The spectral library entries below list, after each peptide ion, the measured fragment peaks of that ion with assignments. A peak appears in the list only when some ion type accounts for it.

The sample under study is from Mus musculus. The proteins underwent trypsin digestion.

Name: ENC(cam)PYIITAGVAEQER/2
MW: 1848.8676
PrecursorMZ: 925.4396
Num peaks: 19
484.150 14 b4-NH3
561.256 20 y4
646.230 12 b5-H2O
664.233 14 b5
723.886 46 y13 2+
759.302 39 b6-H2O
777.318 17 b6
788.389 55 y7
795.372 11 y14-NH3 2+
803.893 12 y14 2+
872.397 12 b7-H2O
890.414 48 b7
960.472 100 y9
991.448 15 b8
1044.481 13 b9-H2O
1062.489 10 b9
1186.644 19 y11
1446.752 42 y13
1849.874 65 p
Certainty: firm

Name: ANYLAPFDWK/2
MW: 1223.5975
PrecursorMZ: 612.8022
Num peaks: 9
360.157 18 internal PFD
431.184 16 y3-NH3
448.222 10 y3
595.289 16 y4
675.320 16 y5-NH3
692.329 100 y5
763.381 95 y6
876.456 55 y7
1039.527 32 y8
Certainty: firm